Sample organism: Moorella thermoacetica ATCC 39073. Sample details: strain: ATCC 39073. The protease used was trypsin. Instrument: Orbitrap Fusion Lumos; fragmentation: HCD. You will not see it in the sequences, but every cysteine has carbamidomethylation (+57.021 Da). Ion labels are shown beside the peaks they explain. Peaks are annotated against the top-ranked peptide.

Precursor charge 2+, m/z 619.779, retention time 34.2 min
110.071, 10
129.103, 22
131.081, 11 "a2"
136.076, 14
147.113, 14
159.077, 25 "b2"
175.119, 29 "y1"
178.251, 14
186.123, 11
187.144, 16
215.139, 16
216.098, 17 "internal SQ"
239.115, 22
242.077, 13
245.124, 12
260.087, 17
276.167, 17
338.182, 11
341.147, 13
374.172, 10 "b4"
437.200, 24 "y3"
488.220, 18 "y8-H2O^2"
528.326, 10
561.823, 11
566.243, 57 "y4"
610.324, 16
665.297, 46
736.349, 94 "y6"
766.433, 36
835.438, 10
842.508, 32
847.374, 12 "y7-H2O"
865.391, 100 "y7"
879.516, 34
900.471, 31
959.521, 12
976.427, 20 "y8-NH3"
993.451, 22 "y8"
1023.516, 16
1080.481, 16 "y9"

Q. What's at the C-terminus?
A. R = arginine.

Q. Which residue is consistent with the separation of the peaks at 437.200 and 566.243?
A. The interval measures 129.043 and matches glutamate (E), residue mass 129.043.

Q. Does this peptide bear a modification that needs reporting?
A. The answer is no.

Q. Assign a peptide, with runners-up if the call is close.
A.
  TGSQEAVEMMR, high

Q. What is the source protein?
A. Aminotransferase (Moth_1490, Q2RIE0), residues 282 to 292 (not unique: other genes encoding it, 1).

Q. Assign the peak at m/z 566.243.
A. Identity of m/z 566.243: y4 - the last 4 residues (EMMR), charge 1+.

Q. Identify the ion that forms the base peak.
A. At m/z 865.391: y7, corresponding to the last 7 residues (EAVEMMR), charge 1+.

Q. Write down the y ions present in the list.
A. y1, y3, y4, y6, y7, y8 and y9.